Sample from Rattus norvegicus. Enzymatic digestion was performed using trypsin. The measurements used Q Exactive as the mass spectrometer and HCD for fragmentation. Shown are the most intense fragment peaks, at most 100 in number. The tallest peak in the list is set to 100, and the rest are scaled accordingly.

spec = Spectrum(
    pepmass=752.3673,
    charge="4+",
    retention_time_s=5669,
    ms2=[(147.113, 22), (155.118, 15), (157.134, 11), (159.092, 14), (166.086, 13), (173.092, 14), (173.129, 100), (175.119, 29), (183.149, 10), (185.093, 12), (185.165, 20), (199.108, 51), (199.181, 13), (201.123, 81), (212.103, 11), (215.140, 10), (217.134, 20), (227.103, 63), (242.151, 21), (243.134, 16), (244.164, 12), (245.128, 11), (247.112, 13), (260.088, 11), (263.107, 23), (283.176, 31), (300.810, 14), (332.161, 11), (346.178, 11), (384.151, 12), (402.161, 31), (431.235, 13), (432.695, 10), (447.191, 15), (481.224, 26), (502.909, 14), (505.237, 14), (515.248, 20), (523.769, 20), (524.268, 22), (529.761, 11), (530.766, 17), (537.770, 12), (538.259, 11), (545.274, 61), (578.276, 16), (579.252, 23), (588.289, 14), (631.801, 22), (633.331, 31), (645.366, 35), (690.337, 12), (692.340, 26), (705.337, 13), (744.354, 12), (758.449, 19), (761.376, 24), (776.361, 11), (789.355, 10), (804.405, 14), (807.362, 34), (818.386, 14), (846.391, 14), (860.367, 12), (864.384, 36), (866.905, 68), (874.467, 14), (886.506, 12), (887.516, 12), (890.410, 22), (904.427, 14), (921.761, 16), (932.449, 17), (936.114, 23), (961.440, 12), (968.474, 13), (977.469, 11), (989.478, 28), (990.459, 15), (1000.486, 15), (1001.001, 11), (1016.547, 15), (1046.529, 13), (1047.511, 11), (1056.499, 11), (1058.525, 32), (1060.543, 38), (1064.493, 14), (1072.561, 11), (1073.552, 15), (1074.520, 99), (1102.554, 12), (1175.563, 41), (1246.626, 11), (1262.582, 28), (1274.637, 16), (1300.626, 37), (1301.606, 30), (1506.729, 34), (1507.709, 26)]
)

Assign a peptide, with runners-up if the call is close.
VTPSQEHLDGPLPEPFSN(+0.98)GEIQKENSR, probability 99%

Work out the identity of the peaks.
| m/z | ion |
|---|---|
| 175.119 | y1 |
| 505.237 | y4 |
| 633.331 | y5 |
| 761.376 | y6 |
| 874.467 | y7 |
| 1060.543 | y9 |
| 530.766 | y9(2+) |
| 1175.563 | y10 |
| 588.289 | y10(2+) |
| 1262.582 | y11 |
| 631.801 | y11(2+) |
| 705.337 | y12(2+) |
| 1506.729 | y13 |
| 502.909 | y13(3+) |
| 818.386 | y14(2+) |
| 866.905 | y15(2+) |
| 578.276 | y15(3+) |
| 1000.486 | y18(2+) |
| 936.114 | y25(3+) |
| 201.123 | b2 |
| 1064.493 | b10 |
| 1274.637 | b12 |
| 245.128 | y2-17 |
| 744.354 | y6-17 |
| 989.478 | b9-18 |
| 990.459 | b9-17 |
| 173.129 | a2 |
| 260.088 | SN(+0.98)G internal |
| 332.161 | PFS internal |
| 579.252 | PSQEH internal |
| 692.340 | PSQEHL internal |

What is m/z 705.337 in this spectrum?
The signal at m/z 705.337 corresponds to y12(2+), namely the last 12 residues (FSNGEIQKENSR), charge 2+.